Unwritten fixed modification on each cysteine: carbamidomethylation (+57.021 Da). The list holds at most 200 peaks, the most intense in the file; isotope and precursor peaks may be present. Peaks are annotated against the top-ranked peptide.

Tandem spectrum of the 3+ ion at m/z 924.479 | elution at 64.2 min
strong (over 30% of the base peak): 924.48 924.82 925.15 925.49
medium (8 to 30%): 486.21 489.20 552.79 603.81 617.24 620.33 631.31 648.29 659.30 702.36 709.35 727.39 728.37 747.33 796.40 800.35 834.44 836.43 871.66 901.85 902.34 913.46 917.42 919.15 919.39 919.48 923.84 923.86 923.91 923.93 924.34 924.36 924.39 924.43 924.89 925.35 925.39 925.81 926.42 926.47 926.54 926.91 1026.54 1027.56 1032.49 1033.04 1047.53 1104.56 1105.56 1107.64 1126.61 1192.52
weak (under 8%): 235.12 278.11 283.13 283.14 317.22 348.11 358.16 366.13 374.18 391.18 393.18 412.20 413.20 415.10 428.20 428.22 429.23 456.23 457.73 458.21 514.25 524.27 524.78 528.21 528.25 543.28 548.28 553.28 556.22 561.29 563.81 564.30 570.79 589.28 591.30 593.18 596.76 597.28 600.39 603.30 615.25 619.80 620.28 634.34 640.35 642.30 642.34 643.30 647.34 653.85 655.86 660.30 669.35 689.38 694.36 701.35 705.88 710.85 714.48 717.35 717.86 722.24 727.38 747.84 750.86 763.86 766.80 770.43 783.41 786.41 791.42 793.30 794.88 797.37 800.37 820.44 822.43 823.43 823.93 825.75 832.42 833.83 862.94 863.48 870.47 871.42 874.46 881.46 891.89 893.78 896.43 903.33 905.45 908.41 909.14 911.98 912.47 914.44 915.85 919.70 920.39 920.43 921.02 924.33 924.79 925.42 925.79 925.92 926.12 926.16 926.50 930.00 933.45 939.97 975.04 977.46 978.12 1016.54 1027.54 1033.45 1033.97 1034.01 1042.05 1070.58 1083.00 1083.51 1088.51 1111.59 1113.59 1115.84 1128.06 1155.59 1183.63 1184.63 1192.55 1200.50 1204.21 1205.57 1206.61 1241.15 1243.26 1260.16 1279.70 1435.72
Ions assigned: 709.35 y6; 822.43 y7; 1047.53 y9; 524.27 y9^2; 1104.56 y10; 552.79 y10^2; 603.30 y11^2; 717.35 y13^2; 930.00 y18^2; 486.21 b4; 642.30 b6; 800.35 b8; 913.46 b9; 1026.54 b10; 620.33 b13^2; 727.38 b15^2; 834.44 b17^2; 862.94 b18^2; 1113.59 b22^2; 1260.16 b25^2; 933.45 y8-NH3; 786.41 y15-H2O^2; 896.43 b9-NH3; 1435.72 b15-H2O; 458.21 a4; 924.48 prec^3; 283.14 internal-GPQ; 524.78 y9^2 M+1; 553.28 y10^2 M+1; 717.86 y13^2 M+1; 924.82 prec^3 M+1; 925.15 prec^3 M+2; 1027.54 b10 M+1; 1105.56 y10 M+1
Likeliest peptide: YQGHVGASLIVGGVDLTGPQLYGVHPH (prob. 99%)
PTMs: none
Monoisotopic mass: 2770.4191 Da
Bond coverage: 15 of 26
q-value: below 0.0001
Protein's organism: Homo sapiens
Measured neutral mass: 2770.415 Da
Cleavage: one end was not made by the enzyme

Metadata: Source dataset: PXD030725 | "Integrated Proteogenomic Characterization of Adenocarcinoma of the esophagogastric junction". The analysed material came from Homo sapiens. The sample: material: esophagogastric junction tissue. Cleavage enzyme: trypsin. Mass spectrometer: autoflex.